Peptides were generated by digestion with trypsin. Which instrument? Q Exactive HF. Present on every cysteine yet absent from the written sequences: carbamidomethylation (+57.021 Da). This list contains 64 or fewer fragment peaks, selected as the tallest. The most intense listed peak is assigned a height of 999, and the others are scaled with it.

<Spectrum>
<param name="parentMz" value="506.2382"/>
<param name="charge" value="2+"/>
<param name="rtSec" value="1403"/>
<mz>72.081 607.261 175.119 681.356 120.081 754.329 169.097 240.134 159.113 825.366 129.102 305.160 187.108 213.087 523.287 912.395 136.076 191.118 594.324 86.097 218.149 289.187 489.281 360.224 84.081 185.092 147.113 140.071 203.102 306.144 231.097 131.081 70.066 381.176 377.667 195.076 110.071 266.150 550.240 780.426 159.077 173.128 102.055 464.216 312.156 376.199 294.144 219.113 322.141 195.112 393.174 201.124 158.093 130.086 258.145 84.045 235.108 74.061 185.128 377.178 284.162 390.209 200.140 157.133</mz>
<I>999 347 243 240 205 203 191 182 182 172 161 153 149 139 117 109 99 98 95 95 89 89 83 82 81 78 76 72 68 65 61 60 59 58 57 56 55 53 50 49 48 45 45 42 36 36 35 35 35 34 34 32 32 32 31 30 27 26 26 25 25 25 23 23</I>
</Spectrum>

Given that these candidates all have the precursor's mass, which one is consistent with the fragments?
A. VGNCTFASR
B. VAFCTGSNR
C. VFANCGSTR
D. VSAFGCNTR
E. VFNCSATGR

Chosen: D (VSAFGCNTR). Tally of matched b and y ions: 2 for A, 3 for B, 2 for C, 10 for D and 2 for E.

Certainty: very strong
Assignments: 175.12 y1 | 390.21 y3 | 550.24 y4 | 607.26 y5 | 754.33 y6 | 377.67 y6²⁺ | 825.37 y7 | 912.40 y8 | 187.11 b2 | 258.15 b3 | 158.09 y1-NH3 | 169.10 b2-H2O | 240.13 b3-H2O | 159.11 a2 | 131.08 SA-CO internal | 159.08 SA internal | 191.12 AF-CO internal | 219.11 AF internal | 306.14 SAF internal | 72.08 Imm-V | 74.06 Imm-T | 120.08 Imm-F